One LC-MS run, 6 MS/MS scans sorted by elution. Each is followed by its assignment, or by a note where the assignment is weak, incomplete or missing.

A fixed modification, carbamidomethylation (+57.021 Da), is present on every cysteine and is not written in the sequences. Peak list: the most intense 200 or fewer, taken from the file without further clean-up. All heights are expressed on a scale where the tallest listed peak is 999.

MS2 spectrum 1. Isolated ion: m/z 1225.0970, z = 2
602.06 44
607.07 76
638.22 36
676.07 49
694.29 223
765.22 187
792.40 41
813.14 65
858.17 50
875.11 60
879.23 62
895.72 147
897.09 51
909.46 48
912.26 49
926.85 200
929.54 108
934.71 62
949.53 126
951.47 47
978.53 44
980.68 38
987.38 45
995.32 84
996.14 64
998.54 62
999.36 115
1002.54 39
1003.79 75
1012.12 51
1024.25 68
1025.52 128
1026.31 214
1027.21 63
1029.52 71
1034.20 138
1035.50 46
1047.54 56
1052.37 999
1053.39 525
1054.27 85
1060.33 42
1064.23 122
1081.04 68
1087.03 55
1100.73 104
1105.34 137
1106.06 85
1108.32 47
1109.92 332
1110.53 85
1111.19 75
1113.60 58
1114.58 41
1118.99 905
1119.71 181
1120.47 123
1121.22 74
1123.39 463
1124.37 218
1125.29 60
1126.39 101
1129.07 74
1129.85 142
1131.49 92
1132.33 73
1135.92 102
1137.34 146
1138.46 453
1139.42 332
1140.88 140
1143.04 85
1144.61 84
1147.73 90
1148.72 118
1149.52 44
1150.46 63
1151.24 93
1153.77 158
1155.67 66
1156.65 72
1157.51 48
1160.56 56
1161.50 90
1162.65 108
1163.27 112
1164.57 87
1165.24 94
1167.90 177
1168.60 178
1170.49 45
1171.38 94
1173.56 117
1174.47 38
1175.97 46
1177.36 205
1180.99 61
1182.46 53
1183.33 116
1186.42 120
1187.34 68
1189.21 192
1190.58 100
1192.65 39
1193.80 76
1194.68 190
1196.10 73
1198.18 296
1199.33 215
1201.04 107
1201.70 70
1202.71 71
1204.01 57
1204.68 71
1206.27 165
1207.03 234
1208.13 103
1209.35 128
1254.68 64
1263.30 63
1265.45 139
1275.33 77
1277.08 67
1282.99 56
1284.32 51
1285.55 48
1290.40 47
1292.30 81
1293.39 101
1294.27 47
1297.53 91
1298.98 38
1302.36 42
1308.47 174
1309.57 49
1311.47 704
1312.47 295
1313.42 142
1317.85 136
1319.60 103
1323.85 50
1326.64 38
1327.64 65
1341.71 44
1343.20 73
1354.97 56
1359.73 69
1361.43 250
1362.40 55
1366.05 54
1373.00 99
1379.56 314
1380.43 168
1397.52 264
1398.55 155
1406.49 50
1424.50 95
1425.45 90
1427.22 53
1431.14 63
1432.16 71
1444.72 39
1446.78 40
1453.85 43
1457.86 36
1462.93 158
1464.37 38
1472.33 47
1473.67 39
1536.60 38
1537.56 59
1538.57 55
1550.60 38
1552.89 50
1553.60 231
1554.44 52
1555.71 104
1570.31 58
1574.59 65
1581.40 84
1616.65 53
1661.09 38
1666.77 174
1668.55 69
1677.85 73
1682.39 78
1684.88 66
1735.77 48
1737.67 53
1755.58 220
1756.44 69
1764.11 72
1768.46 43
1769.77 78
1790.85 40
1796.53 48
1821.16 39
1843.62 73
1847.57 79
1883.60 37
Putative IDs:
1. VIPAADLSEQ(deam)ISTAGTEASGTGNMK (98%)
Chemical formula: C101H169N27O41S | Calculated monoisotopic mass: 2448.1690 Da | Matched intensity: 37%
Peaks accounted for: 694.29 y7+, 765.22 y8+, 995.32 y10+, 996.14 y10+ 13C, 999.36 y20++, 1025.52 b10+, 1052.37 y11+, 1053.39 y11+ 13C, 1105.34 y12-H2O+, 1109.92 y23-H2O++, 1110.53 a11+, 1118.99 y23++, 1123.39 y12+, 1124.37 y12+ 13C, 1138.46 b11+, 1139.42 b11+ 13C, 1308.47 b13-H2O+, 1311.47 y14+, 1312.47 y14+ 13C, 1326.64 b13+, 1379.56 b14-H2O+, 1380.43 b14-H2O+ 13C, 1397.52 b14+, 1398.55 b14+ 13C, 1424.50 y15+, 1425.45 y15+ 13C, 1536.60 y16-NH3+, 1553.60 y16+, 1554.44 y16+ 13C, 1555.71 b16+, 1666.77 b17-H2O+, 1769.77 y18+

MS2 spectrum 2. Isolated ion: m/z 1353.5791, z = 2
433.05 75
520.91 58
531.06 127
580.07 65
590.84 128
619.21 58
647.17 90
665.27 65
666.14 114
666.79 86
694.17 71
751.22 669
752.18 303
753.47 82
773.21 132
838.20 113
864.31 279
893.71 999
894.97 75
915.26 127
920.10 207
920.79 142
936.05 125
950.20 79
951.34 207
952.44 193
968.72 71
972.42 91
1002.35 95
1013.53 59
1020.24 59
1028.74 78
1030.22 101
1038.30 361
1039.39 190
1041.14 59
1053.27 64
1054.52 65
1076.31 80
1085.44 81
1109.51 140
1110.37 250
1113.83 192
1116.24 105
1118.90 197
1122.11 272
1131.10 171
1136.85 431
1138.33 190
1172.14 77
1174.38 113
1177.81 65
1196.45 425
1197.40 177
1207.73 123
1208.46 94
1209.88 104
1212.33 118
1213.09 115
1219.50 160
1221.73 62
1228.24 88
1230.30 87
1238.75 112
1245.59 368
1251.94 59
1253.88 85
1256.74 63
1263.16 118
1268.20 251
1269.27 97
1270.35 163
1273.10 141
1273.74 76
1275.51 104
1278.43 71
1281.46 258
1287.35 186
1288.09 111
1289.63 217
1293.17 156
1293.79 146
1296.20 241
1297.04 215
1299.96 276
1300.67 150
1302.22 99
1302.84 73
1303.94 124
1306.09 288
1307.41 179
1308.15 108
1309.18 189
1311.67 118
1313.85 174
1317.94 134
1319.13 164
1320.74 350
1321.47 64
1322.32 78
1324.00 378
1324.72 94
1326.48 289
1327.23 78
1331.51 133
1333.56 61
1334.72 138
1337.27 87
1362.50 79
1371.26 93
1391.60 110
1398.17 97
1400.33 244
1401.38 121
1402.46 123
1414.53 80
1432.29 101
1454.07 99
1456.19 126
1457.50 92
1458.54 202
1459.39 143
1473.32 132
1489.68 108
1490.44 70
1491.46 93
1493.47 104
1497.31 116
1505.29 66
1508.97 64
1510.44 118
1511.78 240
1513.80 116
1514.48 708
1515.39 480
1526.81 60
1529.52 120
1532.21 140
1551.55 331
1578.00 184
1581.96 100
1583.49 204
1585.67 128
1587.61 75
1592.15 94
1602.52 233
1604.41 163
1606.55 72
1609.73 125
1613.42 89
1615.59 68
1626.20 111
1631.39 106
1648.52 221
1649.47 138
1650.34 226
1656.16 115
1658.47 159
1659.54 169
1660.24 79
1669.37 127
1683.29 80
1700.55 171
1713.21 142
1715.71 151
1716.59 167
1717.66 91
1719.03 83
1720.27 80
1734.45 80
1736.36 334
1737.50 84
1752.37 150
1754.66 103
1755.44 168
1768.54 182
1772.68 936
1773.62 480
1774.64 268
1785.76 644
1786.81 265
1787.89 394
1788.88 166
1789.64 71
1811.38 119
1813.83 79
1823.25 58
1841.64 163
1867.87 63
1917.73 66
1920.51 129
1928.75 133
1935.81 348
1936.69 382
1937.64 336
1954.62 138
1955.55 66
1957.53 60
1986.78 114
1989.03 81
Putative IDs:
1. GGGGSFGYSYGGGSGGGFSASSLGGGFGGGSR with an M+1 precursor (90%)
Chemical formula: C115H161N35O42 | Calculated monoisotopic mass: 2704.1538 Da | Matched intensity: 25%
Peaks accounted for: 433.05 y5+, 580.07 y6+, 619.21 y7-H2O+, 665.27 b8-H2O+, 694.17 y8+, 751.22 y9+, 752.18 y9+ 13C, 864.31 y10+, 915.26 b10-H2O+, 951.34 y11+, 1038.30 y12+, 1039.39 y12+ 13C, 1076.31 a13+, 1109.51 y13+, 1196.45 y14+, 1197.40 y14+ 13C, 1287.35 b16-H2O+, 1326.48 y15-NH3+, 1362.50 b17+, 1457.50 y17+, 1491.46 b18-H2O+, 1514.48 y18+, 1515.39 y18+ 13C, 1715.71 y21+, 1716.59 y21+ 13C, 1754.66 b21+ or y22-H2O+, 1772.68 y22+, 1773.62 y22+ 13C, 1841.64 b22+, 1917.73 y23-H2O+, 1935.81 y23+, 1936.69 y23+ 13C, 1954.62 b23+, 1955.55 b23+ 13C

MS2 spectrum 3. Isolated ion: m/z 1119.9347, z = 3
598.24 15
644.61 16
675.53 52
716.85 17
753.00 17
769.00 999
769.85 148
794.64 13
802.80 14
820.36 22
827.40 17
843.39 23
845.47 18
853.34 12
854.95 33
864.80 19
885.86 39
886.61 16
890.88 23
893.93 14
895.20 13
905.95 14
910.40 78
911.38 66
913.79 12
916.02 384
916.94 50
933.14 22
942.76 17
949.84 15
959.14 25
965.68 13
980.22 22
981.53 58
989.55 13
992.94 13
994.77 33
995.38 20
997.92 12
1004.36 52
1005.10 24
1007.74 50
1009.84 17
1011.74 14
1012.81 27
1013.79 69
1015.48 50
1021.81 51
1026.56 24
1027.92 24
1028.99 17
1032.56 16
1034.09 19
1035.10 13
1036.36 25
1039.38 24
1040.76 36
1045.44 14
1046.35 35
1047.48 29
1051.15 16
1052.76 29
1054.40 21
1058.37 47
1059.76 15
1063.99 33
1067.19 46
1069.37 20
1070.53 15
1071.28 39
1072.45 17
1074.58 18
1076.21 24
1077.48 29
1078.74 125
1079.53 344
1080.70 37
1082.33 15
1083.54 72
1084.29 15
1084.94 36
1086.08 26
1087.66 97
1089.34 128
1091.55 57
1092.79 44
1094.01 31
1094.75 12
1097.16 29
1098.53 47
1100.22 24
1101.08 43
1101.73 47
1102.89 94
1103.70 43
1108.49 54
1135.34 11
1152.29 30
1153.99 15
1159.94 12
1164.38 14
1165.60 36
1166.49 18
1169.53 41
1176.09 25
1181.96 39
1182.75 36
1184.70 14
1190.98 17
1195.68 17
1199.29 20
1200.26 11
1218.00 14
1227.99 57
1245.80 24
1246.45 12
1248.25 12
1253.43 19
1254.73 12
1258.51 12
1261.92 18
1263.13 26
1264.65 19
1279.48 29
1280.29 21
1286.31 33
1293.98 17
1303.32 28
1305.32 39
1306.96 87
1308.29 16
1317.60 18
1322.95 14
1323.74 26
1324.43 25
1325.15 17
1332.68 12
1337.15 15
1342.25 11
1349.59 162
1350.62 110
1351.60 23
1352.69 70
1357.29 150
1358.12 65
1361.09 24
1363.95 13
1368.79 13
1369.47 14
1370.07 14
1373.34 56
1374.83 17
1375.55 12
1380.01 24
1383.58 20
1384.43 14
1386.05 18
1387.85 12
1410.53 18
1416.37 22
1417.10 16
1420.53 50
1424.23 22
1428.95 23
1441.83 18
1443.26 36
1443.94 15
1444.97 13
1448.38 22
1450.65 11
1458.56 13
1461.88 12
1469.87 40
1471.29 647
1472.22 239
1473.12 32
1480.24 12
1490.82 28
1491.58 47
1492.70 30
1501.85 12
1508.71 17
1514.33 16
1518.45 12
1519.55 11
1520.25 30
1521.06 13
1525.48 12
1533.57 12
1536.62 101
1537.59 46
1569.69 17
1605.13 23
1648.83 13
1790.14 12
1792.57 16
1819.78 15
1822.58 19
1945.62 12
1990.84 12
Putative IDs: not identified

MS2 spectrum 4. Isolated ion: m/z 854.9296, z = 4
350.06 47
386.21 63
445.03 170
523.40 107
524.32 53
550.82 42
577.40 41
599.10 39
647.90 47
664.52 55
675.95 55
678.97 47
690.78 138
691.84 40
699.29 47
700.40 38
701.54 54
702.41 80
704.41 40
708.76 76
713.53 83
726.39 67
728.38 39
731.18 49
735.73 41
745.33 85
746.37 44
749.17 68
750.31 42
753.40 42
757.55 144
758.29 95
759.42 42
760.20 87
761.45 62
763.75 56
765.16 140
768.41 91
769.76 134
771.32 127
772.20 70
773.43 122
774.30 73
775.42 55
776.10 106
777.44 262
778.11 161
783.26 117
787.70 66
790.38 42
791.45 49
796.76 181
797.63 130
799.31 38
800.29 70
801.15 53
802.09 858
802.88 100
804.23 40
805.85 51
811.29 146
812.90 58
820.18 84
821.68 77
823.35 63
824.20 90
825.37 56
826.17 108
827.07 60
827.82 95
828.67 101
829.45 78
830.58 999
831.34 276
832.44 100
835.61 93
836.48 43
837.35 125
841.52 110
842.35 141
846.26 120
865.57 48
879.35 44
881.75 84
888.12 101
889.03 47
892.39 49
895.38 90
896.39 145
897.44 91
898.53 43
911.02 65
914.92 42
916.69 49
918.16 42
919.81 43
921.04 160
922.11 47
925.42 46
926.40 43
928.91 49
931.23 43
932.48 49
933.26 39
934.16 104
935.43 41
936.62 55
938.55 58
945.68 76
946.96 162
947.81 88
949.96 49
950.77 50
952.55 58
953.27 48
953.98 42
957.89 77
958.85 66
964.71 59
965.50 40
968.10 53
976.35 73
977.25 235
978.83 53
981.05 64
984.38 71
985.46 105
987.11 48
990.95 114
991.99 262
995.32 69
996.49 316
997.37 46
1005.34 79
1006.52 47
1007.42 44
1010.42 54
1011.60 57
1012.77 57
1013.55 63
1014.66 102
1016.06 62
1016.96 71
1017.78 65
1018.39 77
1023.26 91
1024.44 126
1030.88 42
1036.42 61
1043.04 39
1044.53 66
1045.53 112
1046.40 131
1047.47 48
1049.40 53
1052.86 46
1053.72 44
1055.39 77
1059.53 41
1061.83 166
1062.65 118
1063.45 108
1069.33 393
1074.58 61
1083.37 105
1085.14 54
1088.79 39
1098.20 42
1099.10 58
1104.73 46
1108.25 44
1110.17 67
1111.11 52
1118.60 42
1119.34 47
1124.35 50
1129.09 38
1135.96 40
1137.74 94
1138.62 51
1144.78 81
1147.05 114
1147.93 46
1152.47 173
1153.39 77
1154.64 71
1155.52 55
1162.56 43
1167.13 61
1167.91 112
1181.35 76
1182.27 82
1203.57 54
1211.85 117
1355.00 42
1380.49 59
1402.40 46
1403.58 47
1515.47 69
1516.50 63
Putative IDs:
1. VIHDNFGIVEGLMTTVHAITAT(ph)QKTVDGPSGK (35%)
2. VIHDNFGIVEGLMTTVHAIT(ph)ATQKTVDGPSGK (30%)
3. VIHDNFGIVEGLMTTVHAITATQKT(ph)VDGPSGK (20%)
4. VIHDNFGIVEGLMTTVHAITATQKTVDGPS(ph)GK (15%)
Peaks accounted for (best match): 445.03 y9++ or y5+, 726.39 b6+, 760.20 y8+, 777.44 y15++, 783.26 b7+, 802.09 y23-H2O+++, 830.58 precursor-H3PO4++++, 895.38 y17++, 896.39 b8+, 897.44 b8+ 13C, 996.49 y19++, 1024.44 b19++, 1069.33 y30+++ or y21-H3PO4++, 1147.05 y22++, 1211.85 y23++

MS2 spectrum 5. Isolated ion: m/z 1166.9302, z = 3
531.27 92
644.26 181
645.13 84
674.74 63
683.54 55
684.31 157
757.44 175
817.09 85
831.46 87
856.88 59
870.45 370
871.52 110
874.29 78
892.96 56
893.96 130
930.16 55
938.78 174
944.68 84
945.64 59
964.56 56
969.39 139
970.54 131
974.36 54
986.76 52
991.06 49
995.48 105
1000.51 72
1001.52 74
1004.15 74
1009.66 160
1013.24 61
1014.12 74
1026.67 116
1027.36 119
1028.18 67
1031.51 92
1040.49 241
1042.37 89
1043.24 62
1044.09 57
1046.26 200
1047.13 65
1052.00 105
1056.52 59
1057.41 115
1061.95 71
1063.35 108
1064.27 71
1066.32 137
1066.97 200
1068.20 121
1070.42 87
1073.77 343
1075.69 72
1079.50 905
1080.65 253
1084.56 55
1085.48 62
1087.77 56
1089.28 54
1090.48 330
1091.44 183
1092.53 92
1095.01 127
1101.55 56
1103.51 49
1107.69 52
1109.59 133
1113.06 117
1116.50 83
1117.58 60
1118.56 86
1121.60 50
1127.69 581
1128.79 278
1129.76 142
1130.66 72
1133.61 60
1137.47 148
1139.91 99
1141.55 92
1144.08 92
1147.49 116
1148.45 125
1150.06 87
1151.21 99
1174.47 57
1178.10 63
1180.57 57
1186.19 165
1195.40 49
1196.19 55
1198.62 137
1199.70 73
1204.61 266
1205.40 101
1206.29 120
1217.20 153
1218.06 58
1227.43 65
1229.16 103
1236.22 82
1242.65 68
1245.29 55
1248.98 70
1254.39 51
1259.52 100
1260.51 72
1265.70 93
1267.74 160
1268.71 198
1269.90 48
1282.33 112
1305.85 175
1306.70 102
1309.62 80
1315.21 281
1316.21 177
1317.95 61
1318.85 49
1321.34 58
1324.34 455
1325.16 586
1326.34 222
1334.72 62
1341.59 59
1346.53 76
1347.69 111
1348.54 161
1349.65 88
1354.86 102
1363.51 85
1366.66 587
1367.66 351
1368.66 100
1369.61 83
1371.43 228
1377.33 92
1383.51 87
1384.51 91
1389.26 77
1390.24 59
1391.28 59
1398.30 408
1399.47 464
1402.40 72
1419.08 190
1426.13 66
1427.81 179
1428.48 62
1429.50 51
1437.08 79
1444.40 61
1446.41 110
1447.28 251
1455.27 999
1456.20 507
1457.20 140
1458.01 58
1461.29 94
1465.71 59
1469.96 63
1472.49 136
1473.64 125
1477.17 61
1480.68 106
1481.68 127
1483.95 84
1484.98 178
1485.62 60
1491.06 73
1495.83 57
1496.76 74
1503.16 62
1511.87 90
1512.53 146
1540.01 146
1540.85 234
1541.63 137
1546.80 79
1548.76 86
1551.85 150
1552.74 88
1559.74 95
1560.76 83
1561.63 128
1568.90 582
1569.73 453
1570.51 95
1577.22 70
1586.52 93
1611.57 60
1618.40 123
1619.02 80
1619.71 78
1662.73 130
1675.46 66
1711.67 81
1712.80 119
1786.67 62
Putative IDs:
1. DVLFLKDCVGPEVENACAN(deam)PAAGTVILLENLR (40%)
2. DVLFLKDCVGPEVENACANPAAGTVILLENLR with an M+1 precursor (25%)
3. DVLFLKDCVGPEVEN(deam)ACANPAAGTVILLENLR (20%)
Peaks accounted for (best match): 531.27 y4+, 644.26 y5+, 645.13 y5+ 13C, 757.44 y6+, 831.46 b7+, 856.88 y16++, 870.45 y7+, 871.52 y7+ 13C, 893.96 b16++, 969.39 y8+, 1009.66 b18++, 1014.12 y19++, 1066.97 b19++, 1070.42 y9+, 1090.48 b9+, 1091.44 b9+ 13C, 1127.69 y10+, 1128.79 y10+ 13C, 1147.49 b10+, 1151.21 b21++, 1198.62 y11+, 1199.70 y11+ 13C, 1265.70 b24++, 1315.21 b25++, 1334.72 y25++, 1366.66 y13+, 1367.66 y13+ 13C, 1481.68 y14+, 1484.98 b28++, 1586.52 y29++, 1662.73 b31++, 1712.80 y16+, 1786.67 b16+

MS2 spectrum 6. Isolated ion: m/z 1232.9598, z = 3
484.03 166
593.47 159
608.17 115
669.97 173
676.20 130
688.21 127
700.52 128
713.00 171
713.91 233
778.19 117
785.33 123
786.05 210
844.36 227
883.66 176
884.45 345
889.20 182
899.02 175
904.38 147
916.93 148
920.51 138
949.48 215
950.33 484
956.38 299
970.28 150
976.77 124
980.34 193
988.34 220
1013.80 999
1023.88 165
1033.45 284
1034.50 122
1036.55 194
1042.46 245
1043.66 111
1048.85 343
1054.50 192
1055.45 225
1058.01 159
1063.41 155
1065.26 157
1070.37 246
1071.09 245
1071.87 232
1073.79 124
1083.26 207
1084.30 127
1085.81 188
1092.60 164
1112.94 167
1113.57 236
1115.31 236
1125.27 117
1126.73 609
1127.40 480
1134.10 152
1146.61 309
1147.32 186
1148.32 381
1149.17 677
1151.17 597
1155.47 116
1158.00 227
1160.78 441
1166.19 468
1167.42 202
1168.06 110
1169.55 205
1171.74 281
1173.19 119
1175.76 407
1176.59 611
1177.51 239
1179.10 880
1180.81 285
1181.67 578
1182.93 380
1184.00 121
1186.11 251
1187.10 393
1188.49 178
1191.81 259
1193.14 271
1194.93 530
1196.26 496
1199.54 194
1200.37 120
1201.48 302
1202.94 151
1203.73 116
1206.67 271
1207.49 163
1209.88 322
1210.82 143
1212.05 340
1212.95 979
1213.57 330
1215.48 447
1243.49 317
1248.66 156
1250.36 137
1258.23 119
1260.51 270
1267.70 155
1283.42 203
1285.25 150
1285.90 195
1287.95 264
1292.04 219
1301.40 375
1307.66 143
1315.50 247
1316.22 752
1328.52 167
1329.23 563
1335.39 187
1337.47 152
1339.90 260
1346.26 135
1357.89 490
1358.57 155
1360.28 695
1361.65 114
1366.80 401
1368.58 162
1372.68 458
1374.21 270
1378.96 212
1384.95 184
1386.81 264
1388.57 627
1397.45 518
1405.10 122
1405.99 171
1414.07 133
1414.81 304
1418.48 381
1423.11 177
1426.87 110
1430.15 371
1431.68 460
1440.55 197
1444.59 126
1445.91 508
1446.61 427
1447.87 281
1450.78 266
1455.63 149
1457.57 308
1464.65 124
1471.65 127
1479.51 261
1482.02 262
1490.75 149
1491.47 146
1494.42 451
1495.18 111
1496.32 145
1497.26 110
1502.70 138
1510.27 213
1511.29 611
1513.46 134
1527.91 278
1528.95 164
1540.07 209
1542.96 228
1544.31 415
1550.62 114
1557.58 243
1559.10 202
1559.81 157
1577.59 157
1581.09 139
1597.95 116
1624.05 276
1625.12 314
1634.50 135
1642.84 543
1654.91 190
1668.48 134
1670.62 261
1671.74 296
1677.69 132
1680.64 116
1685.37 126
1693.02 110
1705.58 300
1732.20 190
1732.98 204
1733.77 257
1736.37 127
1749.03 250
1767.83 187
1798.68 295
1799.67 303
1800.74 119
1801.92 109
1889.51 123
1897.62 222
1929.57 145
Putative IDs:
1. GLDYYTGVIYEAVLLQMPTQAGEEPLGVGSIAAGGR with an M+1 precursor (55%)
2. other (45%)
Peaks accounted for: 688.21 y8+, 844.36 y10+, 884.45 y19++, 949.48 y20++, 1013.80 y21++, 1054.50 y12+, 1070.37 y22++, 1126.73 y23++, 1176.59 y24++, 1212.05 y25++, 1357.89 y27++, 1440.55 y16+, 1444.59 b13+, 1542.96 y31++

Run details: enzyme=trypsin. Fragmentation was done with CID. MS2 resolution: low (0.5 m/z tolerance).